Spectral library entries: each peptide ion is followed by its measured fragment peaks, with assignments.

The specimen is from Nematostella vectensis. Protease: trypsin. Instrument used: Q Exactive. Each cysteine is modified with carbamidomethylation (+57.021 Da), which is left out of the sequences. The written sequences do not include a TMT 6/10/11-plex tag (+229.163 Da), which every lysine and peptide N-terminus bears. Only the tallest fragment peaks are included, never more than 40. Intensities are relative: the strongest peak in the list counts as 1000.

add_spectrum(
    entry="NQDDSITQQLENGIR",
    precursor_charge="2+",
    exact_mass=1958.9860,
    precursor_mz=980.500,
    peaks={140.047: 222, 158.092: (116, "y1-17"), 175.119: (787, "y1"), 176.160: 267, 188.159: 111, 230.170: (1000, "whole tag"), 233.058: 121, 239.102: 113, 316.218: (122, "a1"), 330.111: 153, 344.212: (422, "b1"), 376.275: 124, 442.241: (149, "y4-17"), 459.266: (391, "y4"), 472.271: (161, "b2"), 587.297: (573, "b3"), 701.393: (133, "y6"), 702.323: (885, "b4"), 789.354: (312, "b5"), 874.442: (145, "a6"), 902.439: (398, "b6"), 957.510: (156, "y8"), 958.489: 145, 971.493: (434, "precursor-18^2"), 1003.486: (164, "b7"), 1058.556: (308, "y9"), 1131.545: (147, "b8"), 1171.642: (103, "y10"), 1258.672: (893, "y11"), 1259.591: 211, 1372.682: (103, "b10"), 1373.699: (601, "y12"), 1488.730: (178, "y13"), 1501.733: (133, "b11"), 1616.786: (133, "y14"), 1730.834: 174, 1784.837: 192, 1801.862: 287, 1802.861: 964, 1942.962: 887}
)
Estimated confidence: 99%

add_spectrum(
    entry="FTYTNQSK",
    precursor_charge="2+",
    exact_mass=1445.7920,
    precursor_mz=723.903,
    peaks={110.071: 59, 120.080: (35, "immonium F"), 136.075: (54, "immonium Y"), 140.047: 59, 158.135: 68, 175.118: 139, 176.159: 148, 188.159: 98, 230.169: (1000, "whole tag"), 248.180: 82, 288.201: 39, 343.253: 35, 349.242: (139, "a1"), 376.274: (159, "y1"), 377.237: (246, "b1"), 434.259: 48, 450.290: (44, "a2"), 463.306: (160, "y2"), 478.284: (152, "b2"), 591.362: (104, "y3"), 594.142: 40, 613.351: (49, "a3"), 615.711: 42, 641.347: (104, "b3"), 691.839: 148, 701.886: 100, 705.406: (91, "y4"), 742.389: (85, "b4"), 806.454: (127, "y5"), 856.436: (74, "b5"), 969.516: (119, "y6"), 984.496: (91, "b6"), 1070.564: (181, "y7"), 1089.535: 43, 1217.634: 103, 1245.639: 42, 1271.644: 89, 1288.671: 198, 1289.666: 672, 1428.787: 102}
)
Estimated confidence: 99%

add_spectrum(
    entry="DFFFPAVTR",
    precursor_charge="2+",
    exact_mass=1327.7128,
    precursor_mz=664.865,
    peaks={110.071: 91, 112.087: (99, "immonium R-17"), 116.071: 82, 120.081: (435, "immonium F"), 141.102: (83, "int PA-28"), 158.092: (164, "y1-17"), 169.097: (238, "int PA"), 175.119: (871, "y1"), 176.159: 89, 188.159: 112, 230.170: (536, "whole tag"), 248.180: 104, 259.139: (271, "y2-17"), 268.165: (164, "int PAV"), 273.212: 188, 276.166: (111, "y2"), 345.196: (603, "b1"), 358.207: (77, "y3-17"), 464.270: (172, "a2"), 492.264: (299, "b2"), 526.297: (186, "y5-17"), 543.324: (304, "y5"), 546.342: 87, 611.338: (177, "a3"), 639.333: (775, "b3"), 655.856: (104, "precursor-18^2"), 690.392: (183, "y6"), 758.405: (183, "a4"), 786.400: (990, "b4"), 829.495: 83, 837.460: (200, "y7"), 883.453: (93, "b5"), 926.495: (112, "a6"), 954.490: (503, "b6"), 984.527: (750, "y8"), 1053.558: (86, "b7"), 1099.555: 164, 1153.566: 77, 1170.591: 236, 1171.589: 1000}
)
Estimated confidence: 99%

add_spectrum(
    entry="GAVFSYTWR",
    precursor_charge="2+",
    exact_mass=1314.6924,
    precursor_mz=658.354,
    peaks={110.071: 403, 112.087: (87, "immonium R-17"), 120.081: (174, "immonium F"), 136.075: (345, "immonium Y"), 158.092: (92, "y1-17"), 159.091: (344, "immonium W"), 175.119: (543, "y1"), 176.159: 150, 188.159: 126, 230.170: (1000, "whole tag"), 248.180: 142, 260.139: 70, 287.191: (135, "b1"), 315.258: 176, 327.144: 91, 330.233: (87, "a2"), 343.253: 310, 344.171: (147, "y2-17"), 358.228: (176, "b2"), 376.275: 206, 417.302: 81, 456.338: 126, 457.297: (207, "b3"), 543.370: 93, 586.410: 130, 604.365: (157, "b4"), 607.347: 81, 618.322: 84, 636.339: 96, 673.384: (92, "b5-18"), 691.395: (288, "b5"), 826.465: (69, "a6"), 854.457: (156, "b6"), 859.405: (77, "y6"), 937.497: (78, "b7-18"), 955.505: (160, "b7"), 1086.532: 116, 1140.553: 88, 1157.570: 268, 1158.568: 750}
)
Estimated confidence: 99%

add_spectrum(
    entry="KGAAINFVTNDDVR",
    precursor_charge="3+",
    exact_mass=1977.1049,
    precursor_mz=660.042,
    peaks={110.071: 29, 120.081: (95, "immonium F"), 158.092: (40, "y1-17"), 175.118: (244, "y1"), 176.159: 36, 230.169: (131, "whole tag"), 257.159: (55, "y2-17"), 274.186: (1000, "y2"), 389.213: (103, "y3"), 393.262: 28, 446.150: (36, "int TNDD"), 506.826: 40, 559.431: (34, "a1"), 618.281: (31, "y5"), 644.446: (35, "b2"), 687.489: (143, "a3"), 715.484: (214, "b3"), 719.328: (151, "y6"), 758.526: (203, "a4"), 786.521: (388, "b4"), 818.396: (93, "y7"), 871.609: (161, "a5"), 899.604: (228, "b5"), 910.494: 81, 965.465: (72, "y8"), 985.652: (49, "a6"), 1013.647: (668, "b6"), 1079.506: (99, "y9"), 1132.719: (154, "a7"), 1160.714: (396, "b7"), 1192.593: (30, "y10"), 1231.786: (40, "a8"), 1259.782: (172, "b8"), 1360.829: (40, "b9"), 1547.801: 32, 1589.898: (38, "b11"), 1687.900: (45, "b12-17"), 1704.924: (136, "b12"), 1820.976: 226, 1961.080: 79}
)
Estimated confidence: 99%

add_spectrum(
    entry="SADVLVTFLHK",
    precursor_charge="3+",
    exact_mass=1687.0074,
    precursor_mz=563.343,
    peaks={110.071: (516, "immonium H"), 120.080: (744, "immonium F"), 156.076: 60, 175.118: 51, 176.159: 55, 183.112: (113, "int VT-18"), 201.122: (34, "int VT"), 221.127: (94, "int TF-28"), 230.169: (457, "whole tag"), 248.179: 127, 249.122: (62, "int TF"), 251.149: (51, "int LH"), 296.195: 42, 313.712: (105, "y3^2"), 330.269: 34, 376.274: (795, "y1"), 407.745: 40, 437.769: (41, "y5^2"), 458.269: 100, 473.328: 57, 503.264: (523, "b3"), 512.331: 40, 513.332: (717, "y2"), 574.336: (36, "a4"), 586.354: 37, 602.332: (788, "b4"), 626.416: (204, "y3"), 687.422: (61, "a5"), 711.401: 41, 715.415: (1000, "b5"), 773.484: (173, "y4"), 814.483: (241, "b6"), 871.504: 35, 874.531: (147, "y5"), 897.519: (276, "b7-18"), 912.588: 229, 915.532: (161, "b7"), 1025.657: 897, 1044.585: (57, "b8-18"), 1062.591: (34, "b8")}
)
Estimated confidence: 99%